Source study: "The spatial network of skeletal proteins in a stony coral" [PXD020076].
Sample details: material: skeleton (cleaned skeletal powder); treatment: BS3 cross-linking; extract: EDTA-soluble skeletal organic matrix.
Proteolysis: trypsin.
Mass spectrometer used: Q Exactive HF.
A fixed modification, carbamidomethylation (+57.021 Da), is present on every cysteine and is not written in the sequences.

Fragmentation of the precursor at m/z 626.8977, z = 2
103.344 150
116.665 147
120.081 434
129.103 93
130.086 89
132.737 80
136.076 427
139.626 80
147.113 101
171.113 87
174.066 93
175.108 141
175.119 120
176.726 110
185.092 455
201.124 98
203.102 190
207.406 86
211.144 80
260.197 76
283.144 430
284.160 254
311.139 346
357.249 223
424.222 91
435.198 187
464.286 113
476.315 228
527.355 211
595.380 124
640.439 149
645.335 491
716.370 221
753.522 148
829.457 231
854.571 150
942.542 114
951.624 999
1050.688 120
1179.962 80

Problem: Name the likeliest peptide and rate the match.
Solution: TTVPTILGLPLK
Confidence: secure

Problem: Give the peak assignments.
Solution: {"951.62": "y9+", "185.09": "b2-H2O+", "284.16": "b3-H2O+", "476.32": "y9++", "357.25": "y3+", "527.36": "y5+", "203.10": "b2+", "854.57": "y8+", "640.44": "y6+", "753.52": "y7+", "175.11": "a2+", "595.38": "int(PTILGL)", "1050.69": "y10+", "147.11": "y1+", "201.12": "int(TV)", "129.10": "y1-H2O+", "130.09": "y1-NH3+", "171.11": "int(LG)", "211.14": "int(LP)", "260.20": "y2+"}

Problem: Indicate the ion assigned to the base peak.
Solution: Peak m/z 951.624 -> y9+: the last 9 residues (PTILGLPLK), charge 1+.

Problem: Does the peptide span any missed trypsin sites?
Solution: Zero missed sites.